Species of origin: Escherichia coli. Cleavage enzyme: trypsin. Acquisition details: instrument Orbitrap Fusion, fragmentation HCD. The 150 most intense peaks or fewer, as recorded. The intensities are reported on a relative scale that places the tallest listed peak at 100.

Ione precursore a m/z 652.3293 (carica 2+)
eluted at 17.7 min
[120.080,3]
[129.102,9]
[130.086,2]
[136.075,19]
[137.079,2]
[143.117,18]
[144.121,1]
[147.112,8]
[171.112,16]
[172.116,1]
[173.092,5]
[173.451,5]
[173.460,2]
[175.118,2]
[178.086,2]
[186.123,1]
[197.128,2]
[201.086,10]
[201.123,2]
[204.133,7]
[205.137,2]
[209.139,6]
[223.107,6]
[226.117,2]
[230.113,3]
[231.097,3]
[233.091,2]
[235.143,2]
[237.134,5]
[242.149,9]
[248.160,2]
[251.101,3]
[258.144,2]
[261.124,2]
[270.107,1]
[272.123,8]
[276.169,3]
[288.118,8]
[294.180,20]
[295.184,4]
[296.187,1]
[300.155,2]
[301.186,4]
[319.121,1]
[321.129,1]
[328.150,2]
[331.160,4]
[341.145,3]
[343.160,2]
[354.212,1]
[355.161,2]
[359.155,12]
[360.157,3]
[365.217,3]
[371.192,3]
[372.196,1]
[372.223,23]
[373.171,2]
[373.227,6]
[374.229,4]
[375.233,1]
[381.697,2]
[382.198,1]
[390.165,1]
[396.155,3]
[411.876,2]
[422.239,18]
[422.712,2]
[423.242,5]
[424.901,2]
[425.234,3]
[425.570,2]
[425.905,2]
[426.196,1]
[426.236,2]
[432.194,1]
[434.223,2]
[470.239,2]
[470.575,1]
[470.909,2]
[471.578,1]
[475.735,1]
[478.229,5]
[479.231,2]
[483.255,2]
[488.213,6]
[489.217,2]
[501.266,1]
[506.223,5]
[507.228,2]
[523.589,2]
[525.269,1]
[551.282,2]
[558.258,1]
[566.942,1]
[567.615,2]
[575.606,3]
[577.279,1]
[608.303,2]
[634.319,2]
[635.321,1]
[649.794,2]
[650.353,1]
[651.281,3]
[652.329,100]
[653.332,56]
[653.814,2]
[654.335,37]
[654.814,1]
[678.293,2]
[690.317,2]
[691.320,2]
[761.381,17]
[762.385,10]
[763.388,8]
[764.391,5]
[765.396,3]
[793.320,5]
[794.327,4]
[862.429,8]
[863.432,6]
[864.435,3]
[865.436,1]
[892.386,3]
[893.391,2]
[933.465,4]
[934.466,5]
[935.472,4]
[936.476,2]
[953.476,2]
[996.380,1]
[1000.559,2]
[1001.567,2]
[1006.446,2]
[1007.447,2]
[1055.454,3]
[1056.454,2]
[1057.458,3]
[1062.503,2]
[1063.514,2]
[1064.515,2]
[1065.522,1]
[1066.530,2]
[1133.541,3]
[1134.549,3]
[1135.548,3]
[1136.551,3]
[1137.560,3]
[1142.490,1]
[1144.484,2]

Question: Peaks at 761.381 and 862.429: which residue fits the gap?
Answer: Between the peaks lies a gap of 101.048, matching threonine (T), for which the residue mass is 101.048.

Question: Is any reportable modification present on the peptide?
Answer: No, there is none to report.

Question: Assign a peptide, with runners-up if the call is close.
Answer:
  AVAEATPYEPAGK, 0.99

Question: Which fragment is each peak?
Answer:
129.102 → y1-H2O
130.086 → y1-NH3
136.075 → imm(Y)
137.079 → imm(Y) M+1
143.117 → a2
144.121 → a2 M+1
147.112 → y1
171.112 → b2
172.116 → b2 M+1
186.123 → y2-H2O
204.133 → y2
205.137 → y2 M+1
226.117 → internal-PAG
242.149 → b3
258.144 → y3-NH3
272.123 → internal-AEA
300.155 → internal-VAE
354.212 → y4-H2O
355.161 → internal-EPAG
371.192 → b4
372.196 → b4 M+1
372.223 → y4
373.171 → internal-AEAT
373.227 → y4 M+1
390.165 → internal-PYE
422.712 → y8-H2O^2
483.255 → y5-H2O
501.266 → y5
525.269 → b6-H2O
558.258 → internal-PYEPA
652.329 → parent^2
761.381 → y7
762.385 → y7 M+1
763.388 → y7 M+2
764.391 → y7 M+3
862.429 → y8
863.432 → y8 M+1
864.435 → y8 M+2
865.436 → y8 M+3
933.465 → y9
934.466 → y9 M+1
935.472 → y9 M+2
936.476 → y9 M+3
1062.503 → y10
1063.514 → y10 M+1
1064.515 → y10 M+2
1065.522 → y10 M+3
1133.541 → y11
1134.549 → y11 M+1
1135.548 → y11 M+2
1136.551 → y11 M+3

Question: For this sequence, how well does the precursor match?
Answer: Theoretical m/z 652.3301; mass error -1.2 ppm.

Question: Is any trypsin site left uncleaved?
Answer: Count: 0.